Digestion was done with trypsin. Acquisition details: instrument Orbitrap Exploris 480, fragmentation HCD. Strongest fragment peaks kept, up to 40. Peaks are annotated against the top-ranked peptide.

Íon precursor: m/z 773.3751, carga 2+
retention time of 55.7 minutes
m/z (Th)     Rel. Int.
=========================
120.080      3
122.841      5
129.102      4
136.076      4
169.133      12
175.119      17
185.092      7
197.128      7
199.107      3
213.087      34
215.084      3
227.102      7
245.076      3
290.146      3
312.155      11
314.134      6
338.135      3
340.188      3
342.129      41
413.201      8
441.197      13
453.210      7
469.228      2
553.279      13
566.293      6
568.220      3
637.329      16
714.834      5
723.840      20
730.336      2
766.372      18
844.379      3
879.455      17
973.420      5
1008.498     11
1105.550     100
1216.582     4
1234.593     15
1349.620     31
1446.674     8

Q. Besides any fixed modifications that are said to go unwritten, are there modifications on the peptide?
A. Modifications to report: none.

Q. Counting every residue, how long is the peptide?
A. The peptide has 13 residues.

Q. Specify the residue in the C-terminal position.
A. Arginine [R].

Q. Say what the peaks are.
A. {"175.12": "y(1) +R", "290.15": "y(2) +D", "453.21": "y(3) +Y", "566.29": "y(4) +L", "637.33": "y(5) +A", "766.37": "y(6) +E", "879.46": "y(7) +L", "1008.50": "y(8) +E", "1105.55": "y(9) +P", "553.28": "y(9)++", "1234.59": "y(10) +E", "1349.62": "y(11) +D", "1446.67": "y(12) +P", "723.84": "y(12)++", "197.13": "b(2) +VP", "312.16": "b(3) +D", "441.20": "b(4) +E", "1216.58": "y(10)-H2O", "714.83": "y(12)-H2O++", "169.13": "a(2)", "413.20": "a(4)", "185.09": "internal PD-CO", "199.11": "internal EP-CO", "213.09": "internal PD", "227.10": "internal EP", "245.08": "internal DE", "340.19": "internal PEL", "342.13": "internal PDE", "469.23": "internal EPEL", "568.22": "internal PDEPE", "136.08": "imm. Y"}

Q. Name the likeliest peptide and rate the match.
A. VPDEPELEALYDR
Confidence: 99%
Other possibilities: -

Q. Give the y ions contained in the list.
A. y1, y2, y3, y4, y5, y6, y7, y8, y9, y10, y11 and y12.

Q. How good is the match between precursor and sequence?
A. The computed m/z is 773.3752; the error is therefore -0.1 ppm.

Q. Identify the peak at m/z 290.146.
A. m/z 290.146 is identified as y(2), representing the last 2 residues (DR), charge 1+.

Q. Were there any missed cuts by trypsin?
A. No missed sites.